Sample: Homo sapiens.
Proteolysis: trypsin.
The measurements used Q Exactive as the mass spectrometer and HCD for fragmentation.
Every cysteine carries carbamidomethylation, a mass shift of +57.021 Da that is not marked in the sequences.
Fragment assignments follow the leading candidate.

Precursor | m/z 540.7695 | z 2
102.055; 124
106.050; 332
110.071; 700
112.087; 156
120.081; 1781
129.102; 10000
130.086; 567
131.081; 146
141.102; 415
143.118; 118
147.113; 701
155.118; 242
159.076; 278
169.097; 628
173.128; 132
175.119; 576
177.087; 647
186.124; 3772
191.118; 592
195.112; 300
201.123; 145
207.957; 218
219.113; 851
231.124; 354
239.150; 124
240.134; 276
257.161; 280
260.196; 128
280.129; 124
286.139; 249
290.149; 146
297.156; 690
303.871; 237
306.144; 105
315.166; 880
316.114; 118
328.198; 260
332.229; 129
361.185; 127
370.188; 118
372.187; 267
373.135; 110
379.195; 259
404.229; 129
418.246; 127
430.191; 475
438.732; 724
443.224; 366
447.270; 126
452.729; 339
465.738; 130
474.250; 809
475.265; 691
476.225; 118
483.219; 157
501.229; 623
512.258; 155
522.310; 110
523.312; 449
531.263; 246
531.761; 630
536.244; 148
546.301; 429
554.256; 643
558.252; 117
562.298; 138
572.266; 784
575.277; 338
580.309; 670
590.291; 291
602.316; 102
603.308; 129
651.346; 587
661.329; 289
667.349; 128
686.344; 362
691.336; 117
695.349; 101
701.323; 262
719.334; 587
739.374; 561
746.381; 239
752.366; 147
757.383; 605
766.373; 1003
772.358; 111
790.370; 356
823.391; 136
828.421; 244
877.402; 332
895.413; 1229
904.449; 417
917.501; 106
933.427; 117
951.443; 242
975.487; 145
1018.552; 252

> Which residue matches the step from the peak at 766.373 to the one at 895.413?
Gap: 129.040 | Match: glutamate (E) | Residue mass: 129.043

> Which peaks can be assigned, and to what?
106.050 -> y1, 177.087 -> y2, 580.309 -> y6, 651.346 -> y7, 766.373 -> y8, 895.413 -> y9, 512.258 -> y10++, 186.124 -> b2, 315.166 -> b3, 430.191 -> b4, 501.229 -> b5, 558.252 -> b6, 686.344 -> b7, 757.383 -> b8, 379.195 -> b8++, 904.449 -> b9, 452.729 -> b9++, 975.487 -> b10, 159.076 -> y2-H2O, 306.144 -> y3-H2O, 562.298 -> y6-H2O, 877.402 -> y9-H2O, 169.097 -> b2-NH3, 297.156 -> b3-H2O, 483.219 -> b5-H2O, 739.374 -> b8-H2O, 370.188 -> b8-H2O++, 531.761 -> prec-H2O++, 257.161 -> int(AGK), 290.149 -> int(AFA), 316.114 -> int(EDA), 328.198 -> int(AGKA), 372.187 -> int(DAGK), 373.135 -> int(EDAG), 404.229 -> int(GKAF), 418.246 -> int(KAFA), 102.055 -> immonium E, 120.081 -> immonium F

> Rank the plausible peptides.
GKEDAGKAFAS
ID confidence: very strong, 99%
Lower-ranked matches: none in contention

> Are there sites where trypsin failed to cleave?
2 altogether: after K2 and K7.

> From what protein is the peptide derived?
Protein RER1 (RER1, O15258), residues 186 to 196.